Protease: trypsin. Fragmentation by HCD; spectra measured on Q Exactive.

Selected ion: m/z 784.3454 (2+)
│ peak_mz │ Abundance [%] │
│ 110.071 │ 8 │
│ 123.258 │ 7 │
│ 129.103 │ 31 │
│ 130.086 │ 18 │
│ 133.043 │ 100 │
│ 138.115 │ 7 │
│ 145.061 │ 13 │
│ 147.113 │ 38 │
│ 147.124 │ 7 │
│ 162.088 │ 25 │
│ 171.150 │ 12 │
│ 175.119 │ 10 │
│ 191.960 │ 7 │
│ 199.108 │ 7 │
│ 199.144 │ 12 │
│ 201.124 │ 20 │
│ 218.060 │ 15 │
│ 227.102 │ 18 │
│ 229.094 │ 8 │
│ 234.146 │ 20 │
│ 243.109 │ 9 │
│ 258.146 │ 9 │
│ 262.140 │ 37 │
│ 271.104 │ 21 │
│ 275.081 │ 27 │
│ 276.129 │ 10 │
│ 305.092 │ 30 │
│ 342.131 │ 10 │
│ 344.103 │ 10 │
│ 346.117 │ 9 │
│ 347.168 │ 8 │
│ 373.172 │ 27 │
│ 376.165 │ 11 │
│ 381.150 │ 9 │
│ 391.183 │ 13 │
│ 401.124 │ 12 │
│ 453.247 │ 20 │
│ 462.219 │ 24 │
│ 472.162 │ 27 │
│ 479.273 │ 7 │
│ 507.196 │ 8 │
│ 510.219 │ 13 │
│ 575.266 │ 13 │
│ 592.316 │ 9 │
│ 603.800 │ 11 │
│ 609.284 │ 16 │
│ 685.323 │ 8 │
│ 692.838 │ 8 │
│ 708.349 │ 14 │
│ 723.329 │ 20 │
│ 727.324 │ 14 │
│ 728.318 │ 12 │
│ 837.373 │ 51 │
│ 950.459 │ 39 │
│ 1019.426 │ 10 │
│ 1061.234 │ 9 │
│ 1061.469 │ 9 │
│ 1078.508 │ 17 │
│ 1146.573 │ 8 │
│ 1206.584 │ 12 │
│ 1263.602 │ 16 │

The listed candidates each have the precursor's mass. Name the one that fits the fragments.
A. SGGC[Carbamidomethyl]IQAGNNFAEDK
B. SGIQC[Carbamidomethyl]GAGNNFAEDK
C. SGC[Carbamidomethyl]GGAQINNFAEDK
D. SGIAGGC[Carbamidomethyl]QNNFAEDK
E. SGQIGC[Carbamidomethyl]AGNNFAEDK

It's C: SGC[Carbamidomethyl]GGAQINNFAEDK. Match counts for b and y ions: 10 for A, 9 for B, 14 for C, 9 for D and 8 for E.

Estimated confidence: 99%
Peak assignments:
129.103  y1-18
130.086  y1-17
133.043  Imm-C(cam)
145.061  b2
147.113  y1
218.060  int(GC[Carbamidomethyl])
229.094  int(NN)
262.140  y2
275.081  int(GC[Carbamidomethyl]G)
305.092  b3
344.103  b4-18
346.117  int(C[Carbamidomethyl]GGA)
373.172  y3-18
376.165  int(NNF)
391.183  y3
401.124  b5-18
462.219  y4
472.162  b6-18
603.800  y11(2+)
609.284  y5
723.329  y6
837.373  y7
950.459  y8
1078.508  y9
1206.584  y11
1263.602  y12